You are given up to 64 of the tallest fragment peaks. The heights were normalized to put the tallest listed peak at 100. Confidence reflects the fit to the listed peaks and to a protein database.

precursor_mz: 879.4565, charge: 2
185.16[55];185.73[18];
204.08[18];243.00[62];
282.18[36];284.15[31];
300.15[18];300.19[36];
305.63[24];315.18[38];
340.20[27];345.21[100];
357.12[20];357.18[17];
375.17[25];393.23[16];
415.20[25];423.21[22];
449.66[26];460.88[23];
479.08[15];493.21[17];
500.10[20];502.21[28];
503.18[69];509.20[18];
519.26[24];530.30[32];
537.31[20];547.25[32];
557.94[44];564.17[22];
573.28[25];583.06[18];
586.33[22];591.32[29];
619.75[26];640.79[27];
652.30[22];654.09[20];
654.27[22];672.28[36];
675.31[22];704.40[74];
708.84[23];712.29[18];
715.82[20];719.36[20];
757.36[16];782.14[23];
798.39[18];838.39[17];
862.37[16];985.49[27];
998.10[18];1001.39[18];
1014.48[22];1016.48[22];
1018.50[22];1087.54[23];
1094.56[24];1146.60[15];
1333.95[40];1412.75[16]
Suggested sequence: VLSQWKPEDSKDPTK 60%
Observed mass: 1756.898 Da
Interpreted peaks: 185.16 [a2]; 282.18 [b3-H2O]; 300.19 [b3]; 345.21 [y3]; 1016.48 [y9]

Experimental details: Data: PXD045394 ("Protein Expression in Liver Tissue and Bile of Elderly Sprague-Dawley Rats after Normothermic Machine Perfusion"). The sample derives from Rattus norvegicus. Recorded for this sample: strain: Sprague-Dawley; material: liver tissue. Digestion of the proteins employed trypsin. Analysis was carried out on impact II.